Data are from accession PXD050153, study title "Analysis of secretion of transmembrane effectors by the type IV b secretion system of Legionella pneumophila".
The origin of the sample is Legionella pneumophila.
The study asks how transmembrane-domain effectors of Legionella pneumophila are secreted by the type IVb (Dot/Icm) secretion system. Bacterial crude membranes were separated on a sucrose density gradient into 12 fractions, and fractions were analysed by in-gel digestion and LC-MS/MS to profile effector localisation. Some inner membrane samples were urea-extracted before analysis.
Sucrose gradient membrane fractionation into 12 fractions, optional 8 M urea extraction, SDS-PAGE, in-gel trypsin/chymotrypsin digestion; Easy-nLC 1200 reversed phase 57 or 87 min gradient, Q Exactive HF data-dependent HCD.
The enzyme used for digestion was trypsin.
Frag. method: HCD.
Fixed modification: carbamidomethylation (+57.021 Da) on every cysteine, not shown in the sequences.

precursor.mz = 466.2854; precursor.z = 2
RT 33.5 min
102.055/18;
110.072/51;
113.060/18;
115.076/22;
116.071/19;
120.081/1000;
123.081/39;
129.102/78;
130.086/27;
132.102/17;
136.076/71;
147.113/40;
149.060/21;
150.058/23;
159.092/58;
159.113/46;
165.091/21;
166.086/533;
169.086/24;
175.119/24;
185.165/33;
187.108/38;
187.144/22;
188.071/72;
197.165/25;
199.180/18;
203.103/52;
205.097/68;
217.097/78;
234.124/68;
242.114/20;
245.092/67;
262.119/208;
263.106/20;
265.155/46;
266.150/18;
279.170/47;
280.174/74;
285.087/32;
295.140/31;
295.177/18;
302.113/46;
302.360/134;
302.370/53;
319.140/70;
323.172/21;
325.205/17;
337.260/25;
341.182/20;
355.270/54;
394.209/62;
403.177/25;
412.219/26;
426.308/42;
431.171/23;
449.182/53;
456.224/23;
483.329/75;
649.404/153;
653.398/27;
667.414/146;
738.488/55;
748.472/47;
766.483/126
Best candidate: KLIAGPSVF
Confidence: 0.99
PTMs: none | Formula: C45H74N10O11 | Precursor mass error: +2.6 ppm | Explained intensity: 54% | Backbone bonds with an ion: 5 of 8 | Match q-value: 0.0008 | Taxon: Legionella pneumophila | Specificity: one end was not made by the enzyme | Order taken from the database: K1-I3, P6-S7
Peaks accounted for: 120.081 immonium F, 166.086 y1, 649.404 b7-H2O, 667.414 b7, 766.483 b8, 483.329 b5, 738.488 a8, 355.270 b3, 748.472 b8-H2O, 265.155 y2, 159.113 internal-SV-CO, 426.308 b4, 187.108 internal-SV, 337.260 b3-H2O, 341.182 internal-GPSV, 242.114 internal-GPS, 325.205 b7-H2O 2+